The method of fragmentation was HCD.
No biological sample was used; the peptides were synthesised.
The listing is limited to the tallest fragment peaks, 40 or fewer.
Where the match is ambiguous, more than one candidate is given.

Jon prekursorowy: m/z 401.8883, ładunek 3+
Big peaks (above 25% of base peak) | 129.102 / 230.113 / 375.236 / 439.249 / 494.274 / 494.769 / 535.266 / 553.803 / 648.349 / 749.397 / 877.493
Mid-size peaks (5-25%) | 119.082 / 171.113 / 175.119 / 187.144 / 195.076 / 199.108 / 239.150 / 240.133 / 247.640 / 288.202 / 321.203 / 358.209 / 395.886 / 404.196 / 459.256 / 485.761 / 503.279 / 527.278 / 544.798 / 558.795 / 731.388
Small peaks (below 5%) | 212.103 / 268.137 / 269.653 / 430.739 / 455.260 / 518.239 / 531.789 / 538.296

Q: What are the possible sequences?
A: PTQKTLC(cam)SLR 99%

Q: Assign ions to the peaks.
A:
  175.119 y1
  288.202 y2
  375.236 y3
  535.266 y4
  268.137 y4^2
  648.349 y5
  749.397 y6
  877.493 y7
  439.249 y7^2
  503.279 y8^2
  553.803 y9^2
  199.108 b2
  455.260 b4
  358.209 y3-NH3
  518.239 y4-NH3
  731.388 y6-H2O
  430.739 y7-NH3^2
  494.274 y8-H2O^2
  494.769 y8-NH3^2
  544.798 y9-H2O^2
  538.296 b5-H2O
  269.653 b5-H2O^2
  171.113 a2
  395.886 precursor-H2O^3
  212.103 internal TQ-H2O
  230.113 internal TQ
  459.256 internal TQKT

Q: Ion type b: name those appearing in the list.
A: b2 and b4.

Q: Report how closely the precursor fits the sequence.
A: Compared with the calculated m/z (401.8887), the error amounts to -0.9 ppm.